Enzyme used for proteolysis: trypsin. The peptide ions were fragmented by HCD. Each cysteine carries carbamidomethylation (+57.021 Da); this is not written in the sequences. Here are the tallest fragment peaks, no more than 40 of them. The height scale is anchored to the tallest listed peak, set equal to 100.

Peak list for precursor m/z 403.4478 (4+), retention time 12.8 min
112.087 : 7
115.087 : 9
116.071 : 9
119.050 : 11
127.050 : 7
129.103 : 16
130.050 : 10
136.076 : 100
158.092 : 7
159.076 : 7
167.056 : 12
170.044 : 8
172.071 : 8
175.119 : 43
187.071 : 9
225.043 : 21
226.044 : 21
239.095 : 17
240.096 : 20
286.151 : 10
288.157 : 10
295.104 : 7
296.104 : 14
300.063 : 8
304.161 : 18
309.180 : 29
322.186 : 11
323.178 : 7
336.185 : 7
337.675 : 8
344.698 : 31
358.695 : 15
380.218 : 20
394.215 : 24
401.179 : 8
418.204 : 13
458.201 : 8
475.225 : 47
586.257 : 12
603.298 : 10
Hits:
- HKEHIAAYGEGNER 98%
PTMs: none
Formula: C68H103N23O23
Precursor error: +1.5 ppm
Intensity explained: 54%
Bond coverage: 7 of 13
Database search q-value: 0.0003
Peak labels: [(112.09, "immonium R-NH3"), (136.08, "immonium Y"), (158.09, "y1-NH3+"), (159.08, "int(GE-CO)"), (172.07, "int(GN)"), (175.12, "y1+"), (187.07, "int(GE)"), (286.15, "y2-H2O+"), (304.16, "y2+"), (322.19, "int(HIA)"), (323.18, "b5++"), (358.70, "b6++"), (394.22, "b7++"), (401.18, "y3-NH3+"), (418.20, "y3+"), (458.20, "y4-NH3+"), (475.23, "y4+"), (586.26, "y5-H2O+")]